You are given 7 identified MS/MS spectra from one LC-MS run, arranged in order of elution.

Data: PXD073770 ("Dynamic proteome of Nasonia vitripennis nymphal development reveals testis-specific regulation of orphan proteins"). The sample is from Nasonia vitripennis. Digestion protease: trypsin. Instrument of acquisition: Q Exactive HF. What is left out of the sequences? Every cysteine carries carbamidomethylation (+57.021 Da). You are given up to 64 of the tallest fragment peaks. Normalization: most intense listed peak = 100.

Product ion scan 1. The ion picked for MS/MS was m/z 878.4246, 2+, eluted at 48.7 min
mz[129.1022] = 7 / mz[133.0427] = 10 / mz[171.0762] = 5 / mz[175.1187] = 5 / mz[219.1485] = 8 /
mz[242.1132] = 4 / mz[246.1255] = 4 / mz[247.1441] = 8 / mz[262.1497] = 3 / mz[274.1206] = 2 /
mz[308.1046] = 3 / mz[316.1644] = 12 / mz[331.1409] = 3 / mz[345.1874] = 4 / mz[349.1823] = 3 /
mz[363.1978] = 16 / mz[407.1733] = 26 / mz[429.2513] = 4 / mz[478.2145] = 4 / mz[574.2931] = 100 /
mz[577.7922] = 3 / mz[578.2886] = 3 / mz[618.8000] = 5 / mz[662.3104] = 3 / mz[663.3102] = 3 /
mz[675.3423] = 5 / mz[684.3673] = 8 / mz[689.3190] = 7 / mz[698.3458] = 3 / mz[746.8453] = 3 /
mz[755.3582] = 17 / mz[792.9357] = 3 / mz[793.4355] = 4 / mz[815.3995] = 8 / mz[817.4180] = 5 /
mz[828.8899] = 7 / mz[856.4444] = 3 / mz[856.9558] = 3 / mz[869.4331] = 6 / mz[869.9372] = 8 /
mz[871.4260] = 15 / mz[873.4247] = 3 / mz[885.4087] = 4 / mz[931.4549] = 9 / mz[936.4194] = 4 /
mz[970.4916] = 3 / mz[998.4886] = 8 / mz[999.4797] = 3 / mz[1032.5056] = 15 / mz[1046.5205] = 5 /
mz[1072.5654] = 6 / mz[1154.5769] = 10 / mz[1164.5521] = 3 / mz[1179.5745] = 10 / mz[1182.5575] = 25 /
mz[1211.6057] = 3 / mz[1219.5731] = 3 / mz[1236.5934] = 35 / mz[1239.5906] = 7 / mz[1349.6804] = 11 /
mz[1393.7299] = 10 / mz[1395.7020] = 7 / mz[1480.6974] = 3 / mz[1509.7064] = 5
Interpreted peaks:
175.1187 y1 +R
262.1497 y2 +S
349.1823 y3 +S
574.2931 y5 +PQ
689.3190 y6 +D
817.4180 y7 +K
931.4549 y8 +N
1032.5056 y9 +T
1179.5745 y10 +F
1236.5934 y11 +G
618.8000 y11++
1349.6804 y12 +I
675.3423 y12++
1509.7064 y13 +C
755.3582 y13++
828.8899 y14++ +F
247.1441 b2 +VF
407.1733 b3 +C
1182.5575 b10
1219.5731 y11-NH3
746.8453 y13-NH3++
1164.5521 b10-H2O
219.1485 a2
246.1255 internal CI-CO
274.1206 internal CI
308.1046 internal FC
331.1409 internal CIG
478.2145 internal FCIG
133.0427 imm C(cam)
Top candidate: VFCIGFTNKDPQSSR
Posterior probability: 0.99

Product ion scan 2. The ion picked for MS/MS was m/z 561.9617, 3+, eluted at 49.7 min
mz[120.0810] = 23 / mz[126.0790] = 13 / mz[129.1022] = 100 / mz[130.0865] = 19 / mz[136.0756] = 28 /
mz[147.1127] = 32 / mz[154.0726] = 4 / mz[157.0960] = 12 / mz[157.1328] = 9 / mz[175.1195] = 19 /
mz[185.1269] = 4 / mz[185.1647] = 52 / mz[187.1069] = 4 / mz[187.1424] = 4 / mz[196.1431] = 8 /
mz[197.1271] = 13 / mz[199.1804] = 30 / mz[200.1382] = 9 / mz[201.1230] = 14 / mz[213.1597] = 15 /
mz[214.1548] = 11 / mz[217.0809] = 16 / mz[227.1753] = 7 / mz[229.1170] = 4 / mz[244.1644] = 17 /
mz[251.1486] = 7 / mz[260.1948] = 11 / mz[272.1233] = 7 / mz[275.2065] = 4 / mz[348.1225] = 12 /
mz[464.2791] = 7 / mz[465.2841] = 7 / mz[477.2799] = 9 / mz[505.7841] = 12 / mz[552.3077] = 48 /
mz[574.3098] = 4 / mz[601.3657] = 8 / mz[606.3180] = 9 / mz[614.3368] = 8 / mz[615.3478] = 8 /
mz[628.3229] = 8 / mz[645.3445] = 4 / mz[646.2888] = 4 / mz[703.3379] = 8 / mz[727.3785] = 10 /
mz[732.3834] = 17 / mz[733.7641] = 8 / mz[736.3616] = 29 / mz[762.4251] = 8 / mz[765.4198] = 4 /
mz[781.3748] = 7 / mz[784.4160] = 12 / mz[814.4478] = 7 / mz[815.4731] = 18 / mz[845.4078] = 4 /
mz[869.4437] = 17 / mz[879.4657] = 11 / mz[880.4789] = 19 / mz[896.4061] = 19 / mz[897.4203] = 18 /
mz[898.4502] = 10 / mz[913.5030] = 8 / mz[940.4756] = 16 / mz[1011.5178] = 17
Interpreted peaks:
147.1127 y1 +K
574.3098 y5
645.3445 y6 +A
732.3834 y7 +S
869.4437 y8 +H
940.4756 y9 +A
1011.5178 y10 +A
628.3229 y12++ +ML
736.3616 y14++ +SE
213.1597 b2 +VL
129.1022 y1-H2O
130.0865 y1-NH3
185.1647 a2
348.1225 internal SEM
Top candidate: VLSEMLAAHSAGLQEK
Posterior probability: 0.99

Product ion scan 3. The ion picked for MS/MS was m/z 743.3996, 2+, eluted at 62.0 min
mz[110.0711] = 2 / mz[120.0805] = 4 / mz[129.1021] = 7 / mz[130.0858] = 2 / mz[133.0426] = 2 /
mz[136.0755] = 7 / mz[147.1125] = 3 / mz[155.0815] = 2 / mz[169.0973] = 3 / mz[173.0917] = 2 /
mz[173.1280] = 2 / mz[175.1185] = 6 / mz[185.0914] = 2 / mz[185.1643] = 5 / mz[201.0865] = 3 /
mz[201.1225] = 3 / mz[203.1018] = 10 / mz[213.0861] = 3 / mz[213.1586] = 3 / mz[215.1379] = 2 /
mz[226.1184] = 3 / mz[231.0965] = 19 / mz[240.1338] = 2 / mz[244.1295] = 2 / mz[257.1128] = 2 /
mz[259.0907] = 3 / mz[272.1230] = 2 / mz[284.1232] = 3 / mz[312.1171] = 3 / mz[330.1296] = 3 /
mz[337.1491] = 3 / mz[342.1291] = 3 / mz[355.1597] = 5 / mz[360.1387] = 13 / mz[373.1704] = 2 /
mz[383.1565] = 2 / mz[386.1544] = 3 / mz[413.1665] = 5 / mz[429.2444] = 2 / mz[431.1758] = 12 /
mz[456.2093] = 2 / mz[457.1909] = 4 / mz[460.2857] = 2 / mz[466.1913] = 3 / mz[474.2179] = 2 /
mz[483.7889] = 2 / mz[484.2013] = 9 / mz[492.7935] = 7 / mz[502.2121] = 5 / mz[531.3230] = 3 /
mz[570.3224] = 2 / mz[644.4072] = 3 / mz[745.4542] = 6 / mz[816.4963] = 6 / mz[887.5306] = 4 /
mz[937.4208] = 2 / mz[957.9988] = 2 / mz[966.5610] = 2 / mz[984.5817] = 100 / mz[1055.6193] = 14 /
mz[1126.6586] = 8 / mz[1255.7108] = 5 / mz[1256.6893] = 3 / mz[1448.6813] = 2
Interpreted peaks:
175.1185 y1 +R
460.2857 y4 +TAL
531.3230 y5 +A
644.4072 y6 +L
745.4542 y7 +T
816.4963 y8 +A
887.5306 y9 +A
984.5817 y10 +P
492.7935 y10++
1055.6193 y11 +A
1126.6586 y12 +A
231.0965 b2 +TE
360.1387 b3 +E
431.1758 b4 +A
502.2121 b5 +A
966.5610 y10-H2O
483.7889 y10-H2O++
213.0861 b2-H2O
342.1291 b3-H2O
413.1665 b4-H2O
484.2013 b5-H2O
203.1018 a2
474.2179 a5
155.0815 internal AT-H2O
169.0973 internal AP
173.0917 internal AT
201.0865 internal EA
215.1379 internal TL
226.1184 internal AAT-H2O
240.1338 internal AAP
244.1295 internal AAT
259.0907 internal EE
272.1230 internal EAA
312.1171 internal EEA-H2O
330.1296 internal EEA
Top candidate: TEEAAPAATLATALR
Posterior probability: 0.99

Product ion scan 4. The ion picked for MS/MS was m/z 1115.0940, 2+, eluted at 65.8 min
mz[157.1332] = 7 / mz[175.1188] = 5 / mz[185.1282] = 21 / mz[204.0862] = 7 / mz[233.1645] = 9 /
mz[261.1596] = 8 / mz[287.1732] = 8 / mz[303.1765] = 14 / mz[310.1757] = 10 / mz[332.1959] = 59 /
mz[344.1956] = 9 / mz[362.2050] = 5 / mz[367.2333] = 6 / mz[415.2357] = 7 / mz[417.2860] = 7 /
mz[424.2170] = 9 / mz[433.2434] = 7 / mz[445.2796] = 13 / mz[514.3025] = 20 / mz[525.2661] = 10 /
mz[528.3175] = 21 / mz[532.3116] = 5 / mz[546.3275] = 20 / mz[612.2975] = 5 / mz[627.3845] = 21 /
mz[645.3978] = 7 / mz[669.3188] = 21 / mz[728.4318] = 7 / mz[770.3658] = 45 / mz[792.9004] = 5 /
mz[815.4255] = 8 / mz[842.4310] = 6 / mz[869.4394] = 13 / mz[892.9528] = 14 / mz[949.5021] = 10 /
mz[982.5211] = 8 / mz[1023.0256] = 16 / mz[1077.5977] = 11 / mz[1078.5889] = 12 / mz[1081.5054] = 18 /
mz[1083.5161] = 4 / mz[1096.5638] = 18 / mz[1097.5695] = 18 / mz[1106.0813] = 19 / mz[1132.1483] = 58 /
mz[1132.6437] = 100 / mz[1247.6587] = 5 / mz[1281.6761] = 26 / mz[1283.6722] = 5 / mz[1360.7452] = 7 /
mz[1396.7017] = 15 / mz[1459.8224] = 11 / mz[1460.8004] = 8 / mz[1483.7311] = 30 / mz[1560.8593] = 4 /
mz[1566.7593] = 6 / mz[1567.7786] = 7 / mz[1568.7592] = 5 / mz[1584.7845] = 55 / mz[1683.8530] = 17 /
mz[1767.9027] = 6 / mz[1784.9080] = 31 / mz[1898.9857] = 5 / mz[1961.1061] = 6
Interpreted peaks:
310.1757 y2 +YK
424.2170 y3 +N
525.2661 y4 +T
612.2975 y5 +S
669.3188 y6 +G
770.3658 y7 +T
869.4394 y8 +V
982.5211 y9 +L
1096.5638 y10 +N
1281.6761 y12 +GK
1396.7017 y13 +D
1483.7311 y14 +S
1584.7845 y15 +T
792.9004 y15++
1683.8530 y16 +V
842.4310 y16++
1784.9080 y17 +T
892.9528 y17++
949.5021 y18++ +I
1023.0256 y19++ +F
185.1282 b2 +AI
332.1959 b3 +F
445.2796 b4 +I
546.3275 b5 +T
645.3978 b6 +V
1247.6587 b12
1360.7452 b13 +L
1459.8224 b14 +V
1560.8593 b15 +T
1566.7593 y15-H2O
528.3175 b5-H2O
627.3845 b6-H2O
728.4318 b7-H2O
157.1332 a2
417.2860 a4
1106.0813 prec-H2O++
233.1645 internal IF-CO
261.1596 internal IF
344.1956 internal FIT-H2O
362.2050 internal FIT
1097.5695 y10 13C
Top candidate: AIFITVTSDGKNLVTGSTNYK
Posterior probability: 0.99

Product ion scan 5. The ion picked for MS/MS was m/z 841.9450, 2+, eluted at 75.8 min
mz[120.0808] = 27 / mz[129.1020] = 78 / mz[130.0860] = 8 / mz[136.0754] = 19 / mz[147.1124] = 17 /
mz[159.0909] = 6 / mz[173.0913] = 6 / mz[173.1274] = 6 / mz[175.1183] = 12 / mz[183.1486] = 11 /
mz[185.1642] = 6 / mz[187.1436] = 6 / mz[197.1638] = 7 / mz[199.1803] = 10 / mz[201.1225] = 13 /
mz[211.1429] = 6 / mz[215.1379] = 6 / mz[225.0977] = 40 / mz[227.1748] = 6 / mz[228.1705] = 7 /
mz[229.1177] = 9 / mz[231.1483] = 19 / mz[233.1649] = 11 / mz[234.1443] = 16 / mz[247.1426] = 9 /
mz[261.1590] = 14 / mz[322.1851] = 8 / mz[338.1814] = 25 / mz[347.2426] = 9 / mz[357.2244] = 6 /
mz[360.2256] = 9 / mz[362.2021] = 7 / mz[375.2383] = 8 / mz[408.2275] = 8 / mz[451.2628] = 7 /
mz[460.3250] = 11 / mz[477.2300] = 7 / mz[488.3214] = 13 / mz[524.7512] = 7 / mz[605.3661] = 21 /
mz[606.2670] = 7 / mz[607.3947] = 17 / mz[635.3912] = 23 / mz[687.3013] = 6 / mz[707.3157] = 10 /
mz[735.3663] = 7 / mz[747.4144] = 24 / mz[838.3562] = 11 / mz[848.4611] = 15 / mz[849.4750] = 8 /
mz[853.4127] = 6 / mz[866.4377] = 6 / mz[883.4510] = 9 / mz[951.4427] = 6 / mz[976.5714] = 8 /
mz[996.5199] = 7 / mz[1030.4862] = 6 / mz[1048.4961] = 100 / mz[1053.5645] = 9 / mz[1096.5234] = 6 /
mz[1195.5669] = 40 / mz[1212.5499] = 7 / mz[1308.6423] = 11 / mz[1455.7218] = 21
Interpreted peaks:
147.1124 y1 +K
234.1443 y2 +S
362.2021 y3 +Q
477.2300 y4 +D
606.2670 y5 +E
707.3157 y6 +T
838.3562 y7 +M
951.4427 y8 +L
1048.4961 y9 +P
524.7512 y9++
1195.5669 y10 +F
1308.6423 y11 +L
1455.7218 y12 +F
228.1705 b2 +KV
375.2383 b3 +F
488.3214 b4 +L
635.3912 b5 +F
976.5714 b8 +PLM
129.1020 y1-H2O
130.0860 y1-NH3
1030.4862 y9-H2O
211.1429 b2-NH3
357.2244 b3-H2O
347.2426 a3
460.3250 a4
607.3947 a5
233.1649 internal FL-CO
247.1426 internal VF
261.1590 internal FL
360.2256 internal VFL
408.2275 internal FLF
687.3013 internal PLMTED
120.0808 imm F
Top candidate: KVFLFPLMTEDQSK
Posterior probability: 0.99

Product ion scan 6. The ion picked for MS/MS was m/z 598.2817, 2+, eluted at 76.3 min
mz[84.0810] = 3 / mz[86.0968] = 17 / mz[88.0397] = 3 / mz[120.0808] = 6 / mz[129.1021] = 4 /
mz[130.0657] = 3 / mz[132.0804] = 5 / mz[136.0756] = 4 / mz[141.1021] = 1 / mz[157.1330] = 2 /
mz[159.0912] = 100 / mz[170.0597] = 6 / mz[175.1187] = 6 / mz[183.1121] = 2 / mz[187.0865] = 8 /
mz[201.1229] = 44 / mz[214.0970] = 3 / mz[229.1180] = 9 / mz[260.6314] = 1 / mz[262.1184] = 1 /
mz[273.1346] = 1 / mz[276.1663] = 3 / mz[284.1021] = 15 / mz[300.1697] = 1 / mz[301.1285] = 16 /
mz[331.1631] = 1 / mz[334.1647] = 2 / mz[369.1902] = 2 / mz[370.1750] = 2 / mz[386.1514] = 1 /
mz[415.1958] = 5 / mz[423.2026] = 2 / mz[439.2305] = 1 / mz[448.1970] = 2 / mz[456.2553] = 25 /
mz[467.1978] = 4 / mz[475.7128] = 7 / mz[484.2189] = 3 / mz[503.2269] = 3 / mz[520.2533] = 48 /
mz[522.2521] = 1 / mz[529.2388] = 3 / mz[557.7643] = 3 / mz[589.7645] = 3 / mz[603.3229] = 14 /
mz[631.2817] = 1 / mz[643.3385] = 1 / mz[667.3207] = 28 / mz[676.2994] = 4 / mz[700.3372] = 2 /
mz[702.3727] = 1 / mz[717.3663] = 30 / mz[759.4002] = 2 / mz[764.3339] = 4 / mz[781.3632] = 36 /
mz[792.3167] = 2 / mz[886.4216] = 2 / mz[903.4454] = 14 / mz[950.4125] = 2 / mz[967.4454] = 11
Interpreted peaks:
175.1187 y1 +R
276.1663 y2 +T
423.2026 y3 +M(ox)
520.2533 y4 +P
260.6314 y4++
667.3207 y5 +F
334.1647 y5++
781.3632 y6 +N
967.4454 y7 +W
229.1180 b2 +DL
415.1958 b3 +W
529.2388 b4 +N
456.2553 y4-CH4SO
503.2269 y4-NH3
603.3229 y5-CH4SO
717.3663 y6-CH4SO
764.3339 y6-NH3
903.4454 y7-CH4SO
950.4125 y7-NH3
475.7128 y7-NH3++
88.0397 a1
201.1229 a2
589.7645 prec-NH3++
262.1184 internal NF
273.1346 internal WN-CO
300.1697 internal LW
301.1285 internal WN
448.1970 internal WNF
86.0968 imm L/I
120.0808 imm F
159.0912 imm W
Top candidate: DLWNFPM(ox)TR
Posterior probability: 0.99

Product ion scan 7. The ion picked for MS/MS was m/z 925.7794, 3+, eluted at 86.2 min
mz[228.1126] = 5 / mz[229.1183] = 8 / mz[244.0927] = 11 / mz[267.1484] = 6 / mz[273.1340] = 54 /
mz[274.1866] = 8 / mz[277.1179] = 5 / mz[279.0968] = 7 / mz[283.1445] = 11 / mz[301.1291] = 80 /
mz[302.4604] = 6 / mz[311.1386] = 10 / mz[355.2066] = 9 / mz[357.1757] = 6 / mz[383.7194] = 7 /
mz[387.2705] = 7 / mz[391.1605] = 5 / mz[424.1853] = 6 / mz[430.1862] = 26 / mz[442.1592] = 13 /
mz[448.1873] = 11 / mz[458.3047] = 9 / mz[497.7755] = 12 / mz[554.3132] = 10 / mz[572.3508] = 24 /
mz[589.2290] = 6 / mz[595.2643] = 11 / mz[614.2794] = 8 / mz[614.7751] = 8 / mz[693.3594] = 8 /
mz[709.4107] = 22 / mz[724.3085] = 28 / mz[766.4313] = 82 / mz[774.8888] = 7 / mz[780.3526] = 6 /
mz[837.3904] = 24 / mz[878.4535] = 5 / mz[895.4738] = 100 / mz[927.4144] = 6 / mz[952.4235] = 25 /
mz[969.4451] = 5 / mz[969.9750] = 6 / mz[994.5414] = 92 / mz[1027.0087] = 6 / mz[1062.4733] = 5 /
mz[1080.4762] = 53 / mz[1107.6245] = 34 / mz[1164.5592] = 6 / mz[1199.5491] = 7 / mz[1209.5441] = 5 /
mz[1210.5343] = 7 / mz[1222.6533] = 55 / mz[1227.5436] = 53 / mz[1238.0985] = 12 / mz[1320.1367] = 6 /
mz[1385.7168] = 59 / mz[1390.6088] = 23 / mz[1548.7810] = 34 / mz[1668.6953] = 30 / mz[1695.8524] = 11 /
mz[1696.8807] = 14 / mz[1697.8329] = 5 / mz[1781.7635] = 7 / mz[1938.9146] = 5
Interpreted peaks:
274.1866 y2 +VR
387.2705 y3 +I
458.3047 y4 +A
572.3508 y5 +N
709.4107 y6 +H
355.2066 y6++
766.4313 y7 +G
383.7194 y7++
895.4738 y8 +E
994.5414 y9 +V
497.7755 y9++
1107.6245 y10 +I
554.3132 y10++
1222.6533 y11 +D
1385.7168 y12 +Y
693.3594 y12++
1548.7810 y13 +Y
774.8888 y13++
1695.8524 y14 +F
1938.9146 y16 +DQ
969.9750 y16++
1164.5592 y19++ +FEL
1238.0985 y20++ +F
301.1291 b2 +HY
595.2643 b4 +FF
724.3085 b5 +E
837.3904 b6 +L
952.4235 b7 +D
1080.4762 b8 +Q
1227.5436 b9 +F
614.2794 b9++
1390.6088 b10 +Y
1668.6953 b12 +YD
878.4535 y8-NH3
430.1862 b3-H2O
1062.4733 b8-H2O
1209.5441 b9-H2O
273.1340 a2
1199.5491 a9
229.1183 internal LD
244.0927 internal DQ
277.1179 internal FE
279.0968 internal YD
283.1445 internal YF-CO
311.1386 internal YF
357.1757 internal LDQ
391.1605 internal DQF
424.1853 internal FFE
442.1592 internal YYD
589.2290 internal FYYD
Top candidate: HYFFELDQFYYDIVEGHNAIVR
Posterior probability: 0.99